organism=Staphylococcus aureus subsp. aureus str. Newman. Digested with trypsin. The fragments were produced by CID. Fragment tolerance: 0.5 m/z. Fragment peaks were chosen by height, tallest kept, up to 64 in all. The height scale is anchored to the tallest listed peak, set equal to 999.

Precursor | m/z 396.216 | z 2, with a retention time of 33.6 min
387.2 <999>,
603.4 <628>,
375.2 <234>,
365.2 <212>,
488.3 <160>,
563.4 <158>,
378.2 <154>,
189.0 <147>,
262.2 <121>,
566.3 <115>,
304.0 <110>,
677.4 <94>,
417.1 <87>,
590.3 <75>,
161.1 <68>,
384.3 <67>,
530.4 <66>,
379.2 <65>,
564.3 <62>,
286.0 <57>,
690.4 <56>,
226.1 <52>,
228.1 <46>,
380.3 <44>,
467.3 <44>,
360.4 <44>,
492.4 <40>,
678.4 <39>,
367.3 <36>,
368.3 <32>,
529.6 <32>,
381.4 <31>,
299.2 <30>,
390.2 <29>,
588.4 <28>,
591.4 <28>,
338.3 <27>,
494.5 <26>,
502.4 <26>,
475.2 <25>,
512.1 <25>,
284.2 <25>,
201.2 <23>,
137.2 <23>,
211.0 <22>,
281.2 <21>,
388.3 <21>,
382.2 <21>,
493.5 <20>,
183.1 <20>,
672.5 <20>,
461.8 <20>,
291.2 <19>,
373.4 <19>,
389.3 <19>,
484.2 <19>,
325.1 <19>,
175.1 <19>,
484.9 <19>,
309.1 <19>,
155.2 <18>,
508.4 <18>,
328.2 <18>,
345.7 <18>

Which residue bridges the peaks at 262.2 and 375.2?
The observed gap, 113.0, agrees with the residue mass of leucine or isoleucine (L/I), 113.1.

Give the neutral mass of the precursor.
Take the m/z, subtract 1.00728, multiply what remains by 2, and you get 790.417 Da.

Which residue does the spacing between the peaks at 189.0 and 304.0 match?
A gap of 115.0 fits aspartate (D), residue mass 115.0.

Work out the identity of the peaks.
175.1 y1
262.2 y2
375.2 y3
488.3 y4
603.4 y5
690.4 y6
189.0 b2
304.0 b3
417.1 b4
530.4 b5
161.1 a2
387.2 prec-H2O 2+

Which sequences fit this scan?
1) TSDLISR, 0.99